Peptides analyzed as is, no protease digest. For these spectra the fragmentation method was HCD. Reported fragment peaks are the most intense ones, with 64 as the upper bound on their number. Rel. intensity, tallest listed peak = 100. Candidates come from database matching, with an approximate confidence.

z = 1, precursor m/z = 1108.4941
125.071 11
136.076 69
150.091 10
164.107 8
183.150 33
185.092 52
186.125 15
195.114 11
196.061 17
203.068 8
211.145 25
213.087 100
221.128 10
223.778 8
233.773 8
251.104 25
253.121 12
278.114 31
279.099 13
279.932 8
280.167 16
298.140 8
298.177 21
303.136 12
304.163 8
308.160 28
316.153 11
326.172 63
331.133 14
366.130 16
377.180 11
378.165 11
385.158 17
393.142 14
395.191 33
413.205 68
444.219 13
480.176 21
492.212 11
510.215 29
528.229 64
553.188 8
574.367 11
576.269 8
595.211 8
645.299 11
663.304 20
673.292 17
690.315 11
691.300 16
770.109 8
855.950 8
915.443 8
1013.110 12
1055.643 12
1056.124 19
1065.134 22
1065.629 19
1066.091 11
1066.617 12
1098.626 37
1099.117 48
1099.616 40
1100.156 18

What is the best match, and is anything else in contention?
#1 DPLSDYNVW (confident)

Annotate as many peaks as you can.
imm Y 136.08, int. PL-CO 183.15, a(2) 185.09, int. SD 203.07, int. PL 211.15, b(2) 213.09, int. DY-CO 251.10, int. YN 278.11, int. DY 279.10, int. LSD-H2O 298.14, a(3) 298.18, y(2) 304.16, int. LSD 316.15, b(3) 326.17, int. SDY 366.13, int. YNV 377.18, int. DYN 393.14, b(4)-H2O 395.19, b(4) 413.21, int. SDYN 480.18, int. DYNV 492.21, b(5)-H2O 510.22, b(5) 528.23, int. PLSDY 576.27, a(6) 663.30, b(6)-H2O 673.29, int. PLSDYN 690.32, b(6) 691.30

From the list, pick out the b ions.
b2, b3, b4, b5 and b6.

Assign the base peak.
The signal at m/z 213.087 corresponds to b(2), namely the first 2 residues (DP), charge 1+.